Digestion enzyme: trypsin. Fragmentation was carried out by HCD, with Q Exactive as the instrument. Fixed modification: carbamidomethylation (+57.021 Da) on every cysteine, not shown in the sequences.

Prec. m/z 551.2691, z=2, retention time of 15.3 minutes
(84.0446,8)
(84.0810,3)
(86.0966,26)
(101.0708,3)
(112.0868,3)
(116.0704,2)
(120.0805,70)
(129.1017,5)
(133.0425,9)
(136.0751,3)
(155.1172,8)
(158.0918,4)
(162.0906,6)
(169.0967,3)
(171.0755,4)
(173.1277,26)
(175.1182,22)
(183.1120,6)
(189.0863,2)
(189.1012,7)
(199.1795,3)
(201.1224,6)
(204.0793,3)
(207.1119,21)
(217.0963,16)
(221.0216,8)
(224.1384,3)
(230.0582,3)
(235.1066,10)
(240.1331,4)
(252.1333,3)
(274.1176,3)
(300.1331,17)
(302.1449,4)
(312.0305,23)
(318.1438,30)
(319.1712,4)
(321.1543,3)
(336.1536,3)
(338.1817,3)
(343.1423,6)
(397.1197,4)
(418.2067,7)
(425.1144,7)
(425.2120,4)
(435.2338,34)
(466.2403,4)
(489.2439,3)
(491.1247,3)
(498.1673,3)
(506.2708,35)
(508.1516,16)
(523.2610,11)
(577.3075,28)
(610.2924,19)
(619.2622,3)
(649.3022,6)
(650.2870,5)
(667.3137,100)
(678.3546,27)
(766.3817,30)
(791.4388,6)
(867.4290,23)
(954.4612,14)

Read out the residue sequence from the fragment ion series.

The neutral mass of the precursor (m/z 551.2691, 2+) is 1100.524 Da.

y series, read from the C-terminus, starting from water plus a proton (19.018):
y1 175.1182: +156.1004 = R
y3 319.1712: +144.0530 = a gap that fits G + S (order open)
y4 466.2403: +147.0691 = F
y5 523.2610: +57.0207 = G
y6 610.2924: +87.0314 = S
y7 667.3137: +57.0213 = G
y8 766.3817: +99.0680 = V
y9 867.4290: +101.0473 = T
y10 954.4612: +87.0322 = S
Final y -> MH+: 147.07 = F

With a proton (1.007) as the starting point, the b ladder from the N-terminus reads:
b2 235.1066: +234.0993 = a gap that fits A + Y, or F + S, or H + P (order open)
b3 336.1536: +101.0470 = T

These singly charged ions give only part of the sequence: FSTVGSGF<gap 144.0530>R.

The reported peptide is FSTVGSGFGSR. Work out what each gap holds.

GS weighs 144.053, for the gap of 144.0530.
Peptide mass: 1100.525 Da (calculated).

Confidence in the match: almost certain
Peak identities:
667.3137	y7
120.0805	imm. F
766.3817	y8
318.1438	b3-H2O
173.1277	int(TV-CO)
867.4290	y9
175.1182	y1
207.1119	a2
610.2924	y6
217.0963	b2-H2O
954.4612	y10
523.2610	y5
235.1066	b2
201.1224	int(TV)
649.3022	y7-H2O
183.1120	int(TV-H2O)
650.2870	y7-NH3
319.1712	y3
425.2120	y9-H2O 2+
302.1449	y3-NH3
466.2403	y4
171.0755	int(ST-H2O)
158.0918	y1-NH3
336.1536	b3
112.0868	imm. R-NH3
189.0863	int(ST)